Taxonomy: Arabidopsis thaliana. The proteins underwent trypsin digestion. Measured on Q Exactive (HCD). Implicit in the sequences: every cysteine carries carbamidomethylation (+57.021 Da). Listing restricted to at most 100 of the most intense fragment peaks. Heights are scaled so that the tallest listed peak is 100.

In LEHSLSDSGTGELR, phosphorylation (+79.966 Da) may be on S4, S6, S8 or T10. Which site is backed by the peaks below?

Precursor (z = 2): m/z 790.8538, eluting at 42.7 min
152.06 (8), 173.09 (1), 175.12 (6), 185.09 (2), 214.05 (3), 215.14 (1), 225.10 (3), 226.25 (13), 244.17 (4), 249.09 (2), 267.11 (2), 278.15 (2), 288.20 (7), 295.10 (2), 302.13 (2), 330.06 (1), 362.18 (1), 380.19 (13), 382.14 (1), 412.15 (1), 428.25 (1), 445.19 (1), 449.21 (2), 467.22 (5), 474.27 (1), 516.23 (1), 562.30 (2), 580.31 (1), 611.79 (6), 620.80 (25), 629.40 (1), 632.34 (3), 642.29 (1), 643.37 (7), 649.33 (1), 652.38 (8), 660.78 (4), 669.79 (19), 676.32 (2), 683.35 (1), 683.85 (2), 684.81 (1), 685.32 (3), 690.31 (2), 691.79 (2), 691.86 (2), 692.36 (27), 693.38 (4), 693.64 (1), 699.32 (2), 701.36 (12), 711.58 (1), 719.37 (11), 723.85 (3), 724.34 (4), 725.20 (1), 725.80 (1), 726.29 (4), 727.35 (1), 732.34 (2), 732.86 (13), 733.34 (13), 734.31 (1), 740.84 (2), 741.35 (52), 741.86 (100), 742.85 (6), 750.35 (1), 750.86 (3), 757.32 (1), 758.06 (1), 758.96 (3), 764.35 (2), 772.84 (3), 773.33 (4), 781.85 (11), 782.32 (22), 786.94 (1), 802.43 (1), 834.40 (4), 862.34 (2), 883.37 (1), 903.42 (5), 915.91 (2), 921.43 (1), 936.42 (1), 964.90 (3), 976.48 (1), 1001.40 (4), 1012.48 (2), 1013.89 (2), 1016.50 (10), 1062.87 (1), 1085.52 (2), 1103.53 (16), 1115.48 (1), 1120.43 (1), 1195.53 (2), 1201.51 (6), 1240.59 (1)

Modification site S6, peptide LEHSLS(ph)DSGTGELR. The ion evidence from b4 at 467.22, b5 at 580.31 and y9 at 1001.40 matches a modified S6 and not a modification on S4. Ion evidence (y7 at 719.37, y8 at 834.40 and b7 at 862.34) fits S6, not S8. Looking at y6 at 632.34, y7 at 719.37 and y8 at 834.40, the match is with S6, not with T10.

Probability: 99%
Explained peaks: 175.12 (y1), 215.14 (a2), 225.10 (internal HS), 267.11 (internal EH), 288.20 (y2), 362.18 (b3-H2O), 380.19 (b3), 449.21 (b4-H2O), 467.22 (b4), 474.27 (y4), 562.30 (b5-H2O), 580.31 (b5), 620.80 (y12-H3PO4^2), 632.34 (y6), 649.33 (b6-H3PO4), 660.78 (y12-H2O^2), 669.79 (y12^2), 685.32 (y13-H3PO4^2), 701.36 (y7-H2O), 719.37 (y7), 725.80 (y13-NH3^2), 734.31 (y13^2), 741.86 (prec-H3PO4^2), 764.35 (b7-H3PO4), 781.85 (prec-H2O^2), 834.40 (y8), 862.34 (b7), 903.42 (y9-H3PO4), 1001.40 (y9), 1016.50 (y10-H3PO4), 1103.53 (y11-H3PO4), 1195.53 (b12-H3PO4), 1201.51 (y11), 1240.59 (y12-H3PO4)